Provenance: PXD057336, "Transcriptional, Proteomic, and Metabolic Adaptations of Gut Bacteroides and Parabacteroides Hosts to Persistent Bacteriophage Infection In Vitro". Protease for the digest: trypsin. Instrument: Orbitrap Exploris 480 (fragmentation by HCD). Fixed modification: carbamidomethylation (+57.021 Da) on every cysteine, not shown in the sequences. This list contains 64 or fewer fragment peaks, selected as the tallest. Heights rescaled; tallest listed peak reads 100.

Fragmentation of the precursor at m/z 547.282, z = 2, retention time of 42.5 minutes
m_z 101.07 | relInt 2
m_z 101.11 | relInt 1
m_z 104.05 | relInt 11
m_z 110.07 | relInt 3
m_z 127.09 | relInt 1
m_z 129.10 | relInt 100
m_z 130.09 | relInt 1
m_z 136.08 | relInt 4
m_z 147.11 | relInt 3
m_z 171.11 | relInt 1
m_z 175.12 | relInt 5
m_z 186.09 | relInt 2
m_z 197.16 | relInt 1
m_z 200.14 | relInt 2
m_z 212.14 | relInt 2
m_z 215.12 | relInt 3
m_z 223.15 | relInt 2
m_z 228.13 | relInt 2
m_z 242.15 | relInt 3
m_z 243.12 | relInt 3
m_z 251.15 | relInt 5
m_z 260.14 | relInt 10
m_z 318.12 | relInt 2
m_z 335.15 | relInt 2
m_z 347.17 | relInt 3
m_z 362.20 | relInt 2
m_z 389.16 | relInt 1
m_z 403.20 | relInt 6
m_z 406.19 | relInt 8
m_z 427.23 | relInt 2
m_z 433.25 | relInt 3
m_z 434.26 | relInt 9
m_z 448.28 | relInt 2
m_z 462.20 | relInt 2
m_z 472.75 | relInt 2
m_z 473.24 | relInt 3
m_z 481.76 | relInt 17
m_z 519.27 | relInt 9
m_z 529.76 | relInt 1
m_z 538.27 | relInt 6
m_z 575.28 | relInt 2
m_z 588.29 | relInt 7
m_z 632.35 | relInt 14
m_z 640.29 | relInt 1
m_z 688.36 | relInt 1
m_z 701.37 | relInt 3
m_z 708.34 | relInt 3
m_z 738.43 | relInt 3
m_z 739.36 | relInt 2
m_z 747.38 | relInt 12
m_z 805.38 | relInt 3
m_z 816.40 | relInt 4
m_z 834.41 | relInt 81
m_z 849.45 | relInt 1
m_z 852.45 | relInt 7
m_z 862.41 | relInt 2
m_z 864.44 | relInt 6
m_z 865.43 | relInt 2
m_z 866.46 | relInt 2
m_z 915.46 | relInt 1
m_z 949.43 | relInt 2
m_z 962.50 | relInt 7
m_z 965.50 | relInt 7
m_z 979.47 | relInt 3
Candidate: MKSDLLACR
Confidence: 90%
Mods: only the fixed ones; Elemental formula: C44H80N14O14S2; Theoretical neutral mass: 1092.5420 Da; Matched intensity: 48%; Cleavages seen: 8 of 8; From protein: Glycine dehydrogenase (decarboxylating) (gcvP, A0A6N2SGA2); Position in protein: 1-9; Precursor neutral mass: 1092.549 Da; Residues whose order the peaks leave open: none
Identified fragments:
| m/z | ion |
|---|---|
| 101.11 | imm K |
| 104.05 | imm M |
| 175.12 | y1+ |
| 243.12 | b2-NH3+ |
| 260.14 | b2+ |
| 318.12 | y2-NH3+ |
| 335.15 | y2+ |
| 347.17 | b3+ |
| 389.16 | y3-NH3+ |
| 406.19 | y3+ |
| 462.20 | b4+ |
| 472.75 | y8-H2O++ |
| 473.24 | y8-NH3++ |
| 481.76 | y8++ |
| 519.27 | y4+ |
| 538.27 | p-H2O++ |
| 575.28 | b5+ |
| 632.35 | y5+ |
| 747.38 | y6+ |
| 816.40 | y7-H2O+ |
| 834.41 | y7+ |
| 962.50 | y8+ |
Probably mixed in: LQGQYTSGPCSVSQK (3+, m/z 547.26): y1+ 147.11, b2+ 242.15, y3+ 362.20, b4+ 427.23, y7+ 805.38, y8+ 862.41